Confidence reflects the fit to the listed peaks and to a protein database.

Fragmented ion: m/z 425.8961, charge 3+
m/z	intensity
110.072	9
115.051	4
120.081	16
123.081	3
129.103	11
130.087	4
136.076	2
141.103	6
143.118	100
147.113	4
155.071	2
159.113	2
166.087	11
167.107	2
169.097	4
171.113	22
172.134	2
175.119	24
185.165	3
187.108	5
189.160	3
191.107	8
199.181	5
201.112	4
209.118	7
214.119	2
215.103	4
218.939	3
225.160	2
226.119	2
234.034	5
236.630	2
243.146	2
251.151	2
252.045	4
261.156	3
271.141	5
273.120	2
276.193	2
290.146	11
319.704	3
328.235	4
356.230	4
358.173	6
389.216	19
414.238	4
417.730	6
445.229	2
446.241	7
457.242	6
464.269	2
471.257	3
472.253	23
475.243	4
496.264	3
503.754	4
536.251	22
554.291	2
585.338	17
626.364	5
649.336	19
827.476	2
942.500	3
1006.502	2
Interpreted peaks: a2 (143.118), b2 (171.113), y1 (175.119), int. VD-CO (187.108), int. VD (215.103), y2-NH3 (273.120), y2 (290.146), int. K(gg)I-CO (328.235), int. K(gg)I (356.230), int. DK(gg) (358.173), y3 (389.216), y6-CH4SO^2 (414.238), y6^2 (446.241), int. VDK(gg) (457.242), int. DK(gg)I (471.257), y4-CH4SO (472.253), y7^2 (503.754), y4 (536.251), y5-CH4SO (585.338), y5 (649.336), y6-CH4SO (827.476), y7-CH4SO (942.500), y7 (1006.502)
What it could be:
  GLVDK(gg)IM(ox)VDR (99%)
Cleavages seen: 8 of 9 | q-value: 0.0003 | Taxon: Homo sapiens | Order not shown by the fragments: G1-L2

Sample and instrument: The sample under study is from Homo sapiens. Sample details: strain: U2OS; material: cells; treatment: MG132 (proteasome inhibitor); dose: 10 µM; time: 4 h; medium: DMEM with 10% fetal bovine serum; extract: diGly (K-ε-GG) antibody enrichment; fraction: pool P2. Proteins were proteolysed with trypsin. Data were collected with HCD fragmentation on Q Exactive.